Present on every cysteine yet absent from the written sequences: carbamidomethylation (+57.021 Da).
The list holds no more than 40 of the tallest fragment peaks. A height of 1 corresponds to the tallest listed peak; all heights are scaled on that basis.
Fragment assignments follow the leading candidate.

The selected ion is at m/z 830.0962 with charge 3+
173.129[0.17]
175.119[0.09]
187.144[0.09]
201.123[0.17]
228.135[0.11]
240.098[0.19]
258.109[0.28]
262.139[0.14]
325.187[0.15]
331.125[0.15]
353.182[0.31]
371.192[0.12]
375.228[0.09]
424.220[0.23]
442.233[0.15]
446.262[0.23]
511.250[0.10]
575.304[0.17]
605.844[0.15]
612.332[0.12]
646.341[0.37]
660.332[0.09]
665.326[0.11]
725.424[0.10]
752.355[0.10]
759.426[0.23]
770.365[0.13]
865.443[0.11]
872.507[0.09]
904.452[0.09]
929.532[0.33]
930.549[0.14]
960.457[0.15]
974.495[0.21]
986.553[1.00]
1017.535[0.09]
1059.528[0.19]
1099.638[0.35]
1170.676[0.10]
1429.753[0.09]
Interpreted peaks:
y2 262.139
y3 375.228
y4 446.262
y5 575.304
y6 646.341
y7 759.426
y8 872.507
y9 929.532
y10 986.553
y11 1099.638
y12 1170.676
y15 1429.753
b2 258.109
b3 371.192
b4 442.233
b11 1059.528
b2-H2O 240.098
b3-H2O 353.182
b4-H2O 424.220
b5-H2O 511.250
b8-H2O 770.365
internal SI-CO 173.129
internal SI 201.123
internal IGG 228.135
internal SAGD 331.125
Suggested sequence: EQIASTASISAGDSAIGGLIAEALDK
Assignment confidence: very high
Calculated monoisotopic mass: 2487.2704 Da; Mass error: -1.5 ppm; Share of listed intensity explained: 75%; Bond coverage: 15 of 25; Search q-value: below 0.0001; Observed mass: 2487.267 Da; Residues whose order the peaks leave open: E1-Q2, S5-A11, G12-S14, D25-K26

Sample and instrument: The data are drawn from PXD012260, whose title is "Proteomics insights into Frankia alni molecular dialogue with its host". Material from Frankia alni ACN14a was analysed. Sample details: strain: ACN14a. Protease for the digest: trypsin. The mass spectrometer used for acquisition was Q Exactive.